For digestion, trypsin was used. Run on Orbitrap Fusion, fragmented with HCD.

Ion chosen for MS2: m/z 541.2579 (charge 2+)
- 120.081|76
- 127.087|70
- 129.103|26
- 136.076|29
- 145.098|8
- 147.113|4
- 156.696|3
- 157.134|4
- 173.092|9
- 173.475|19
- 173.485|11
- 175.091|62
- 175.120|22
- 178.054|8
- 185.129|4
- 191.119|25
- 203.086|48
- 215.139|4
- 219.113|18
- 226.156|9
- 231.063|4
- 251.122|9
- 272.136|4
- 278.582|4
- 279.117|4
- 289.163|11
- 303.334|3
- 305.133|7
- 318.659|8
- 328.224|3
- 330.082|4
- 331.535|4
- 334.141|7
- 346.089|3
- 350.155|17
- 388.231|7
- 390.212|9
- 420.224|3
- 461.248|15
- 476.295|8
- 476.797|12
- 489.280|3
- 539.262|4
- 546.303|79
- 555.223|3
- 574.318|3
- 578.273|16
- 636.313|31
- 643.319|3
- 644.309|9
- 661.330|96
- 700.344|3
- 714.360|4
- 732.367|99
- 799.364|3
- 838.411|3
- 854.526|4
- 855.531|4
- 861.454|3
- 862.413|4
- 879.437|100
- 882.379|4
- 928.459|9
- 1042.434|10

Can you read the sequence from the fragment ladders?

At charge 2+, a precursor m/z of 541.2579 gives a neutral mass of 1080.501 Da.

The y series goes from the C-terminus, and its starting value is water plus a proton (19.018):
y1 175.120: +156.102 = R
y2 289.163: +114.043 = N
y3 388.231: +99.068 = V
y4 489.280: +101.049 = T
y5 546.303: +57.023 = G
y6 661.330: +115.027 = D
y7 732.367: +71.037 = A
y8 879.437: +147.070 = F
Subtract the last y ion from the whole peptide (MH+): 202.07 = maybe A + M, or D + S; order not shown

Here is the b series, read from the N-terminus and starting from a proton (1.007):
b2 203.086: +202.079 = maybe A + M, or D + S, or T + T; order not shown
b3 350.155: +147.069 = F

What the steps support is [202.079 Da]FADGTVNR; they leave the rest open.

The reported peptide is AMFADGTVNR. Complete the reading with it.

AM accounts for the 202.079 gap (calc. 202.078).
Total: 1080.502 Da calculated, 1080.501 Da from the precursor.

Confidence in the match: 99%
Peak assignments: 879.437 [y8] | 732.367 [y7] | 661.330 [y6] | 546.303 [y5] | 120.081 [Imm-F] | 175.091 [a2] | 203.086 [b2] | 191.119 [FA-CO internal] | 175.120 [y1] | 219.113 [FA internal] | 350.155 [b3] | 289.163 [y2] | 644.309 [y6-NH3] | 251.122 [MF-CO internal] | 334.141 [FAD internal] | 388.231 [y3] | 272.136 [y2-NH3] | 714.360 [y7-H2O] | 862.413 [y8-NH3] | 279.117 [MF internal] | 489.280 [y4] | 643.319 [y6-H2O]